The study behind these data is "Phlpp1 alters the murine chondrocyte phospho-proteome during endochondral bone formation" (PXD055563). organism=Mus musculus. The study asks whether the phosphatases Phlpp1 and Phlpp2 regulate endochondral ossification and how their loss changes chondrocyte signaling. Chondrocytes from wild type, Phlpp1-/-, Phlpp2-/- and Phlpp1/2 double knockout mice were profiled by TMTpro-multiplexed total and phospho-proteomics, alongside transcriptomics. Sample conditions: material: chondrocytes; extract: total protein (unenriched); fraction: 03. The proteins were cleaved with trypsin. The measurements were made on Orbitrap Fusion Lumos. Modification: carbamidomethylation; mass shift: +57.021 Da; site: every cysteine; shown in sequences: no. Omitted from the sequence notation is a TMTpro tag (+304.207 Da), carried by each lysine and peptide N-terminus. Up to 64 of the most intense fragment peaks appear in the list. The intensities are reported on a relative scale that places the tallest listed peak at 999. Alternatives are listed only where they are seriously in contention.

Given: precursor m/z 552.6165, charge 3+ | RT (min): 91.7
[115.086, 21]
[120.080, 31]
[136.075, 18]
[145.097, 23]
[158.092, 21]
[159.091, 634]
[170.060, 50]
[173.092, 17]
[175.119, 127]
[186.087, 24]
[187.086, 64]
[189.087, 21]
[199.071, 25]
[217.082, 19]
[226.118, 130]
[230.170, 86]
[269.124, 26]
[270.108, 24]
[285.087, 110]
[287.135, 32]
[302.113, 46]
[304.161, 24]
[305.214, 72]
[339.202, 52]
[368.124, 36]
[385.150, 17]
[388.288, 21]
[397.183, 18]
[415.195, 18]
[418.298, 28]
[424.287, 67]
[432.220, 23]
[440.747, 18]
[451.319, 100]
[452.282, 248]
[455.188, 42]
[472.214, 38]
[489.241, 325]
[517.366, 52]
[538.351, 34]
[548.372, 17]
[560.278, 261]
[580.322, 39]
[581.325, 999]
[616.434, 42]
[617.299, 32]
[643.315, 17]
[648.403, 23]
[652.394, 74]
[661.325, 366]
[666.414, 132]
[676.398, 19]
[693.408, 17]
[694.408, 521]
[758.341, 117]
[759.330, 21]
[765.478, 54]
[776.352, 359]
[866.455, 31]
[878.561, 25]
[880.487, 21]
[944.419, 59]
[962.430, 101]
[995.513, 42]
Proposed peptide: FEIWDTAGQER
Confidence: near certain
Formula: C68[13C]7H111N17[15N]2O23
Matched intensity: 79%
Precursor neutral mass: 1654.828 Da
Order not fixed by the main ion series: none
Peak annotations: 175.12 is y1, 304.16 is y2, 432.22 is y3, 489.24 is y4, 560.28 is y5, 661.33 is y6, 776.35 is y7, 962.43 is y8, 452.28 is b1, 581.33 is b2, 694.41 is b3, 880.49 is b4, 995.51 is b5, 158.09 is y1-17, 287.14 is y2-17, 415.20 is y3-17, 472.21 is y4-17, 643.32 is y6-18, 758.34 is y7-18, 759.33 is y7-17, 944.42 is y8-18, 676.40 is b3-18, 424.29 is a1, 666.41 is a3, 145.10 is int TA-28, 173.09 is int TA, 186.09 is int GQ, 189.09 is int DT-28, 199.07 is int DT-18, 217.08 is int DT, 302.11 is int WD, 120.08 is imm. F, 159.09 is imm. W, 305.21 is whole tag